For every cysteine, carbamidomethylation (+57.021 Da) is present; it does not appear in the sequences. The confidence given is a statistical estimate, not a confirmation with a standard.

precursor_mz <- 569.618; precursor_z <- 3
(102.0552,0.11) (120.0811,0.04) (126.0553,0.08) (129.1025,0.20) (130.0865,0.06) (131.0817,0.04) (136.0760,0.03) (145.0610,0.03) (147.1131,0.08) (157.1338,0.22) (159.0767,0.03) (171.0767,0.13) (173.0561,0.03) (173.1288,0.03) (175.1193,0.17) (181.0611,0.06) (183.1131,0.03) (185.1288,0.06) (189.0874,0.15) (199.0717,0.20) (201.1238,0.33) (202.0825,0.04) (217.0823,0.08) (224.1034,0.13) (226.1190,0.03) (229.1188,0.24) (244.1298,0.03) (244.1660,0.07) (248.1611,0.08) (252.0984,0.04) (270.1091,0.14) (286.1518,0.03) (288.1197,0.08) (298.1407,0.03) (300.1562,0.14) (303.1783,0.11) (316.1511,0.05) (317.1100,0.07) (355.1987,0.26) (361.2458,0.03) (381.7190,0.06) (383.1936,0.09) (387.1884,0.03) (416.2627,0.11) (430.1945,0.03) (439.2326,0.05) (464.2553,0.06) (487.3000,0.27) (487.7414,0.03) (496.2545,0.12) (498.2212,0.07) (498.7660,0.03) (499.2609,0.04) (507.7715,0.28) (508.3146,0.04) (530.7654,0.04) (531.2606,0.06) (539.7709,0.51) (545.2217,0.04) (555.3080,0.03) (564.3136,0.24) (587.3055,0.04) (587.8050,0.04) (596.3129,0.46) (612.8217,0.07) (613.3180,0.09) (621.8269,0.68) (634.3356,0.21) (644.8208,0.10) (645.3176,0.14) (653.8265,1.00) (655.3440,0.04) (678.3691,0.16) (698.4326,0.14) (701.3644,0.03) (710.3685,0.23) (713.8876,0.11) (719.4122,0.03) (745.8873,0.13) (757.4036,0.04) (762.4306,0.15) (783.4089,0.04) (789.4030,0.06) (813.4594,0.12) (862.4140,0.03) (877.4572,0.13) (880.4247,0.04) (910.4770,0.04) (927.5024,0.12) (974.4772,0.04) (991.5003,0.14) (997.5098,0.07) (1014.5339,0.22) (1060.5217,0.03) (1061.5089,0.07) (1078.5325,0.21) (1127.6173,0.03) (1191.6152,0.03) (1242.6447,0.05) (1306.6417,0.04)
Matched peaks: 175.1193 y1 | 303.1783 y2 | 416.2627 y3 | 487.3000 y4 | 634.3356 y5 | 762.4306 y6 | 381.7190 y6^2 | 877.4572 y7 | 439.2326 y7^2 | 991.5003 y8 | 496.2545 y8^2 | 1078.5325 y9 | 539.7709 y9^2 | 1191.6152 y10 | 596.3129 y10^2 | 1306.6417 y11 | 653.8265 y11^2 | 710.3685 y12^2 | 745.8873 y13^2 | 789.4030 y14^2 | 217.0823 b2 | 288.1197 b3 | 286.1518 y2-NH3 | 698.4326 y6-CH4SO | 813.4594 y7-CH4SO | 927.5024 y8-CH4SO | 974.4772 y8-NH3 | 464.2553 y8-CH4SO^2 | 487.7414 y8-NH3^2 | 1014.5339 y9-CH4SO | 1060.5217 y9-H2O | 1061.5089 y9-NH3 | 507.7715 y9-CH4SO^2 | 530.7654 y9-H2O^2 | 531.2606 y9-NH3^2 | 1127.6173 y10-CH4SO | 564.3136 y10-CH4SO^2 | 587.3055 y10-H2O^2 | 587.8050 y10-NH3^2 | 1242.6447 y11-CH4SO | 621.8269 y11-CH4SO^2 | 644.8208 y11-H2O^2 | 645.3176 y11-NH3^2 | 678.3691 y12-CH4SO^2 | 701.3644 y12-H2O^2 | 713.8876 y13-CH4SO^2 | 757.4036 y14-CH4SO^2 | 199.0717 b2-H2O | 270.1091 b3-H2O | 383.1936 b4-H2O | 498.2212 b5-H2O | 102.0552 a1 | 189.0874 a2 | 131.0817 int. SA-CO | 157.1338 int. AI-CO | 159.0767 int. SA | 173.1288 int. LS-CO | 183.1131 int. LS-H2O | 185.1288 int. AI | 201.1238 int. LS | 202.0825 int. SN | 229.1188 int. ID | 244.1298 int. DK | 298.1407 int. DLS-H2O | 300.1562 int. AID | 316.1511 int. DLS | 317.1100 int. SND | 387.1884 int. SAID | 430.1945 int. DLSN
Best match: ESAIDLSNDKM(ox)ALQR
ID confidence: very strong, 99%
Competing matches: none
Mods: oxidation on M11; Share of listed intensity explained: 82%; Neutral mass: 1705.832 Da

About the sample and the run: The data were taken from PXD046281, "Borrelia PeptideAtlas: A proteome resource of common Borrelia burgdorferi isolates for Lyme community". The origin of the sample is Borreliella burgdorferi. Sample details: run type: fraction series; strain: B31-5A4; extract: total proteome, high pH reversed-phase fractionation; fraction: fraction 11.